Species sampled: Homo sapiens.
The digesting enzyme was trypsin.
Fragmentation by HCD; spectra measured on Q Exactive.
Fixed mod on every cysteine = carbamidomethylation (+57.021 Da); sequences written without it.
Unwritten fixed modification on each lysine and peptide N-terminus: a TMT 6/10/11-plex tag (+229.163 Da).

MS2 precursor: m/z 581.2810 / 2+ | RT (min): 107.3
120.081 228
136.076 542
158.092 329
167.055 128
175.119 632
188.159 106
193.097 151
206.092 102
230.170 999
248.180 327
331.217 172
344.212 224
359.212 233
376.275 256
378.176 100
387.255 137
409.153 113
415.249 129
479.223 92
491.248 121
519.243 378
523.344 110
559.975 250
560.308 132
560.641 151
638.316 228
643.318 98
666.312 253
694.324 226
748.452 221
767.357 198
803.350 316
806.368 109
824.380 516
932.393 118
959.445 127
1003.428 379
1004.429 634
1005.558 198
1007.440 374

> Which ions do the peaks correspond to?
175.119  y1
643.318  y5
803.350  y6
359.212  b1
519.243  b2
666.312  b3
767.357  b4
824.380  b5
158.092  y1-17
378.176  y3-17
479.223  y4-17
806.368  b5-18
331.217  a1
491.248  a2
638.316  a3
409.153  internal CFT
120.081  immonium F
136.076  immonium Y
230.170  tag ion

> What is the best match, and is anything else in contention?
ECFTGYR
Match confidence: firm

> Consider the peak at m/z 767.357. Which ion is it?
m/z 767.357: b4, the first 4 residues (ECFT), charge 1+.